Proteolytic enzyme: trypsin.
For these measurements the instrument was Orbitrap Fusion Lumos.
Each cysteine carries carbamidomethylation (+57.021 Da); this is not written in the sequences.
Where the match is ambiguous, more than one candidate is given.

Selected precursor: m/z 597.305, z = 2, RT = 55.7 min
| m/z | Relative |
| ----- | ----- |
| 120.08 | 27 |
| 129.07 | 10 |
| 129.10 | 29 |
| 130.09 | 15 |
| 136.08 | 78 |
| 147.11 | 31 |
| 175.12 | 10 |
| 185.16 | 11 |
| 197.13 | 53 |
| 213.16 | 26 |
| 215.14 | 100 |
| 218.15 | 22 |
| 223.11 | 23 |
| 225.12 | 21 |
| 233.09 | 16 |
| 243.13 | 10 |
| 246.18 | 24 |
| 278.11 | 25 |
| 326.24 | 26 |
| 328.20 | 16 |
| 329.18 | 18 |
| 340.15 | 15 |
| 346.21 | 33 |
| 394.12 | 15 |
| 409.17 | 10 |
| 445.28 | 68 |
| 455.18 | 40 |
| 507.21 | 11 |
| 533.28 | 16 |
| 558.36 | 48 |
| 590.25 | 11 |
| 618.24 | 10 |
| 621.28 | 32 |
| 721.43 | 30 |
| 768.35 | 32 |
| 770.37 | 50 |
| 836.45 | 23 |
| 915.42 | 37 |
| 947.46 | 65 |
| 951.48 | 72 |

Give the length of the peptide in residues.
Length: 10 residues.

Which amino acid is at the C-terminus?
Lysine, K.

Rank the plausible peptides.
EIDDYIVQAK, probability 99%

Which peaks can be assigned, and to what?
129.10 -> y(1)-H2O, 130.09 -> y(1)-NH3, 136.08 -> Y immonium, 147.11 -> y(1), 185.16 -> int IV-CO, 213.16 -> int IV, 215.14 -> a(2), 218.15 -> y(2), 225.12 -> b(2)-H2O, 243.13 -> b(2), 328.20 -> y(3)-H2O, 329.18 -> y(3)-NH3, 340.15 -> b(3)-H2O, 346.21 -> y(3), 394.12 -> int DDY, 445.28 -> y(4), 455.18 -> b(4)-H2O, 507.21 -> int IDDY, 558.36 -> y(5), 618.24 -> b(5)-H2O, 721.43 -> y(6), 836.45 -> y(7), 951.48 -> y(8)

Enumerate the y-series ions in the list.
y1, y2, y3, y4, y5, y6, y7 and y8.